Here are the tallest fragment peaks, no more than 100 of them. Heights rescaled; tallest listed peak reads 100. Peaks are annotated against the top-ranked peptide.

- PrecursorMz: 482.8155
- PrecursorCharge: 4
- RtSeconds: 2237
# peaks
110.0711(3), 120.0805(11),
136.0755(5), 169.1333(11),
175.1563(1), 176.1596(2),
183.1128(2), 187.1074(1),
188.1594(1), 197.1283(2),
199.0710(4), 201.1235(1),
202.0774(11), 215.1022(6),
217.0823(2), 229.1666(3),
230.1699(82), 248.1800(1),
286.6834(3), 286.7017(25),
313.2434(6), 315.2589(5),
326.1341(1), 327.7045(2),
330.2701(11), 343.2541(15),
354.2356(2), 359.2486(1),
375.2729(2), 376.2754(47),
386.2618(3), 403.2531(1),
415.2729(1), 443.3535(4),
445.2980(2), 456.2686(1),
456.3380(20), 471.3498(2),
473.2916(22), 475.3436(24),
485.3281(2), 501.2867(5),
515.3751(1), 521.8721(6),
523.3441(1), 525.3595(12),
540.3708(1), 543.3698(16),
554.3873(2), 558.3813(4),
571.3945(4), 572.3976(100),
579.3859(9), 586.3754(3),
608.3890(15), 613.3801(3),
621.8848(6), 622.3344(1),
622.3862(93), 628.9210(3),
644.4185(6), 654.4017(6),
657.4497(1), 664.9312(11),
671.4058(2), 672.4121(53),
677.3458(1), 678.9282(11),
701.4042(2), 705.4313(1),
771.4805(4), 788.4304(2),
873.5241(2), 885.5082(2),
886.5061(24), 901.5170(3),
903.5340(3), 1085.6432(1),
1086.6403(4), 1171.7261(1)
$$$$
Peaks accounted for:
376.2754: y(1)
475.3436: y(2)
572.3976: y(3)
286.7017: y(3) 2+
521.8721: y(5) 2+
579.3859: y(6) 2+
628.9210: y(7) 2+
343.2541: b(1)
456.3380: b(2)
543.3698: b(3)
672.4121: b(4)
771.4805: b(5)
886.5061: b(6)
622.3862: b(7) 2+
678.9282: b(8) 2+
359.2486: y(1)-NH3
554.3873: y(3)-H2O
525.3595: b(3)-H2O
654.4017: b(4)-H2O
613.3801: b(7)-H2O 2+
315.2589: a(1)
515.3751: a(3)
644.4185: a(4)
169.1333: PV-CO internal
183.1128: LS-H2O internal
187.1074: VD-CO internal
197.1283: PV internal
199.0710: SE-H2O internal
201.1235: LS internal
215.1022: VD internal
217.0823: SE internal
443.3535: K[TMT6plex]I-CO internal
445.2980: DK[TMT6plex]-CO internal
471.3498: K[TMT6plex]I internal
473.2916: DK[TMT6plex] internal
586.3754: DK[TMT6plex]I internal
701.4042: EVDK[TMT6plex] internal
230.1699: whole tag
First choice: [TMT6plex]-ILSEVDK[TMT6plex]IPVK[TMT6plex]
Estimated confidence: 0.99
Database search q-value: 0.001 | Protein: Copper-resistance protein, CopA family (SAMN05421785_11256, A0A1N7QJ06) | Residues: 465-475 | Observed mass: 1927.233 Da | Order taken from the database: none

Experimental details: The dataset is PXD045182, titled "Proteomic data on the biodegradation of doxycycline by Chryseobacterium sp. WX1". Sample origin: Chryseobacterium sp. P567. Sample details: strain: WX1; material: cells; time: 24 h; medium: doxycycline degradation medium. The digestion used trypsin. Acquisition: HCD on Orbitrap Exploris 480.